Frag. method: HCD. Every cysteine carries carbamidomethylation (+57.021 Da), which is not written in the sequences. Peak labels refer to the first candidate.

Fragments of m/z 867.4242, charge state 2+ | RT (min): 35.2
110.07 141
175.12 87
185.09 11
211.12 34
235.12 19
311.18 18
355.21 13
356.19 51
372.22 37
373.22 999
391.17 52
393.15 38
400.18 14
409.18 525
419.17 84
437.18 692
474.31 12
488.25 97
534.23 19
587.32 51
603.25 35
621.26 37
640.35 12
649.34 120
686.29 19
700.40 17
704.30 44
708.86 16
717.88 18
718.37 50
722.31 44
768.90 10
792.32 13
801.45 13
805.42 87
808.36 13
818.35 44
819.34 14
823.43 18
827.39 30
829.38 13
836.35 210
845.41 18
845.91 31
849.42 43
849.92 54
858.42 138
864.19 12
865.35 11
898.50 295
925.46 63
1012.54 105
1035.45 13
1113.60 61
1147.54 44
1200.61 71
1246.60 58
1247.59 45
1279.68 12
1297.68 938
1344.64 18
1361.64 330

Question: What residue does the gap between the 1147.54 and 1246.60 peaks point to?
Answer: Spacing 99.06 -> valine (V), residue mass 99.07.

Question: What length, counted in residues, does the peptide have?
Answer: Residues: 16.

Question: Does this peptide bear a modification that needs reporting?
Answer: Yes - cyclisation to pyroglutamate on the N-terminus.

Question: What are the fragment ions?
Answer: 175.12 -> y1 +R, 373.22 -> y3 +PT, 488.25 -> y4 +D, 587.32 -> y5 +V, 700.40 -> y6 +L, 801.45 -> y7 +T, 898.50 -> y8 +P, 1012.54 -> y9 +N, 1297.68 -> y12 +PST, 649.34 -> y12²⁺, 717.88 -> y13²⁺ +H, 437.18 -> b4, 534.23 -> b5 +P, 621.26 -> b6 +S, 722.31 -> b7 +T, 836.35 -> b8 +N, 1147.54 -> b11 +PTL, 1246.60 -> b12 +V, 1361.64 -> b13 +D, 355.21 -> y3-H2O, 356.19 -> y3-NH3, 1279.68 -> y12-H2O, 708.86 -> y13-H2O²⁺, 419.17 -> b4-H2O, 603.25 -> b6-H2O, 704.30 -> b7-H2O, 818.35 -> b8-H2O, 819.34 -> b8-NH3, 409.18 -> a4, 808.36 -> a8, 858.42 -> parent-H2O²⁺, 185.09 -> PS internal, 235.12 -> HP internal, 400.18 -> PSTN internal, 110.07 -> immonium H

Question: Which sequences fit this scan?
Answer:
* (-17.03)-QSTHPSTNPTLVDPTR [99%]

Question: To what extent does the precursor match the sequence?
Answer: Theory gives m/z 867.4263; the error is then -2.4 ppm.

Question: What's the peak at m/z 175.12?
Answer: m/z 175.12: y1, the last residue (R), charge 1+.

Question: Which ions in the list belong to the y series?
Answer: y1, y3, y4, y5, y6, y7, y8, y9, y12 and y13.

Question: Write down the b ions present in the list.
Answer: b4, b5, b6, b7, b8, b11, b12 and b13.